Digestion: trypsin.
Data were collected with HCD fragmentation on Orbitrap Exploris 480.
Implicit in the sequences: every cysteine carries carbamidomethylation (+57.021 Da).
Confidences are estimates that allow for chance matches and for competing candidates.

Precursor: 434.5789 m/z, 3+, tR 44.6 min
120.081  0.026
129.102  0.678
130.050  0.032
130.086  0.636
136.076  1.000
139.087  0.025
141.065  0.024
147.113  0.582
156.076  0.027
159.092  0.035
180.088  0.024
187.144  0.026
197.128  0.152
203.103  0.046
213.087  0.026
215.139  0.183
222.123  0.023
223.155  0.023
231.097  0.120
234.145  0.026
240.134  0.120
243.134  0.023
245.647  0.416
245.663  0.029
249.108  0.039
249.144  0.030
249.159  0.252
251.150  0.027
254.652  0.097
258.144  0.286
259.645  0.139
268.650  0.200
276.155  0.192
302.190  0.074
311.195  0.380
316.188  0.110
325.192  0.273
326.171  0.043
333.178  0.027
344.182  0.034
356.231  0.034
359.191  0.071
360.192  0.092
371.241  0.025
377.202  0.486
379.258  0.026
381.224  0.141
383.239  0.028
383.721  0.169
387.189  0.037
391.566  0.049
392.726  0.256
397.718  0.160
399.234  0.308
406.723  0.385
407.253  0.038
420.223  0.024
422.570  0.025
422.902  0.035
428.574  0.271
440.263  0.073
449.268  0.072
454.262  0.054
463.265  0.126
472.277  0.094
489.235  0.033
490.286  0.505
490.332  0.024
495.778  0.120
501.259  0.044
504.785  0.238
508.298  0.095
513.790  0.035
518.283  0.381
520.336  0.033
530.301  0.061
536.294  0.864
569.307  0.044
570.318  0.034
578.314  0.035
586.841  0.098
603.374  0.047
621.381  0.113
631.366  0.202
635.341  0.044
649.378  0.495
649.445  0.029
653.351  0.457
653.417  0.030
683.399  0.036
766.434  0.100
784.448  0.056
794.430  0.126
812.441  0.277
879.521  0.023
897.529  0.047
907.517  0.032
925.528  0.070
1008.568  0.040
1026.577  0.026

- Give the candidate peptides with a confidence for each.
  ELRHLYLTEK
Estimated confidence: 99%

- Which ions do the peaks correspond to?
  147.11 y1 +K; 276.16 y2 +E; 377.20 y3 +T; 490.29 y4 +L; 245.65 y4^2; 653.35 y5 +Y; 766.43 y6 +L; 383.72 y6^2; 530.30 y8^2 +RH; 586.84 y9^2 +L; 391.57 y9^3; 243.13 b2 +EL; 399.23 b3 +R; 536.29 b4 +H; 268.65 b4^2; 649.38 b5 +L; 325.19 b5^2; 812.44 b6 +Y; 406.72 b6^2; 925.53 b7 +L; 463.27 b7^2; 1026.58 b8 +T; 513.79 b8^2; 578.31 b9^2 +E; 129.10 y1-H2O; 130.09 y1-NH3; 258.14 y2-H2O; 359.19 y3-H2O; 472.28 y4-H2O; 635.34 y5-H2O; 381.22 b3-H2O; 518.28 b4-H2O; 259.65 b4-H2O^2; 631.37 b5-H2O; 316.19 b5-H2O^2; 794.43 b6-H2O; 397.72 b6-H2O^2; 907.52 b7-H2O; 454.26 b7-H2O^2; 1008.57 b8-H2O; 504.79 b8-H2O^2; 569.31 b9-H2O^2; 215.14 a2; 371.24 a3; 508.30 a4; 621.38 a5; 784.45 a6; 897.53 a7; 428.57 precursor-H2O^3; 203.10 int TE-CO; 213.09 int TE-H2O; 223.16 int HL-CO; 231.10 int TE; 251.15 int HL; 326.17 int LTE-H2O; 344.18 int LTE; 407.25 int LRH; 520.34 int LRHL; 570.32 int RHLY; 136.08 imm. Y